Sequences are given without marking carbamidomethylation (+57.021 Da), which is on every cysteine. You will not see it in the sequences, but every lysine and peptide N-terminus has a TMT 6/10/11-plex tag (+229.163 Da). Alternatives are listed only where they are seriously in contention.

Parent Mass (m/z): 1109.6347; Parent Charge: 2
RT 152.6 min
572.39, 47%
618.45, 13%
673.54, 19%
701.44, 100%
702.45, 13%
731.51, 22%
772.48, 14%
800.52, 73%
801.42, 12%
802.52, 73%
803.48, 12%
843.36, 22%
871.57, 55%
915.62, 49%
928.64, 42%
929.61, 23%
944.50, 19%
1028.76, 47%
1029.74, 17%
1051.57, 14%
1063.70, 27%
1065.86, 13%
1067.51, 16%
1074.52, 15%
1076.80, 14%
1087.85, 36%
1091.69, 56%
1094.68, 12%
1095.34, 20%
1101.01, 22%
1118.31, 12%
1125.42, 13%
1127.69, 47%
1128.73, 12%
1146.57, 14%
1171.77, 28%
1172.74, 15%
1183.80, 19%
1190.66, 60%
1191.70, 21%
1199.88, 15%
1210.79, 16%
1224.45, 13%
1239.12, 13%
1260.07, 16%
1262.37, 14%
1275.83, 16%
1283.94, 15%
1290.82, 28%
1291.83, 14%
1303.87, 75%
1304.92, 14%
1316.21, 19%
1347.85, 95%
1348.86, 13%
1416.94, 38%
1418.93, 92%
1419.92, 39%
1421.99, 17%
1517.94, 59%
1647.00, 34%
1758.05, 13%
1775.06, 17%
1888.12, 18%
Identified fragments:
- y5, 618.45
- y6, 731.51
- y7, 802.52
- y8, 915.62
- y9, 1028.76
- y10, 1127.69
- y11, 1290.82
- y12, 1347.85
- y13, 1418.93
- y14, 1517.94
- y15, 1647.00
- y16, 1775.06
- y17, 1888.12
- b3, 572.39
- b4, 701.44
- b5, 800.52
- b6, 871.57
- b7, 928.64
- b8, 1091.69
- b9, 1190.66
- b10, 1303.87
- b11, 1416.94
- y16-NH3, 1758.05
- a4, 673.54
- a5, 772.48
- a8, 1063.70
- a10, 1275.83
- p-H2O(2+), 1101.01
- b4+i, 702.45
- b5+i, 801.42
- y7+i, 803.48
- b7+i, 929.61
- y9+i, 1029.74
- y10+i, 1128.73
- b9+i, 1191.70
- y11+i, 1291.83
- b10+i, 1304.92
- y12+i, 1348.86
- y13+i, 1419.92
What it could be:
1. TIQEVAGYVLIALNTVER (99%)
Modifications: only the fixed ones; Calculated mass: 2217.2572 Da; Mass error: -1.0 ppm; Matched intensity: 77%; Cleavages seen: 13 of 17; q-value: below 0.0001; Protein match: Epidermal growth factor receptor (EGFR, P00533); Residues: 81-98; Species: Homo sapiens; Neutral mass: 2217.255 Da; Residues whose order the peaks leave open: N14-R18

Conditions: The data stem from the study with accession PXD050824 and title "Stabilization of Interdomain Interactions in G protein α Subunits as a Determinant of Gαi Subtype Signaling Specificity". The sample was taken from Homo sapiens. Digestion: trypsin. MS instrument: Orbitrap Fusion | fragmentation: CID. Fragment tolerance: 0.5 m/z.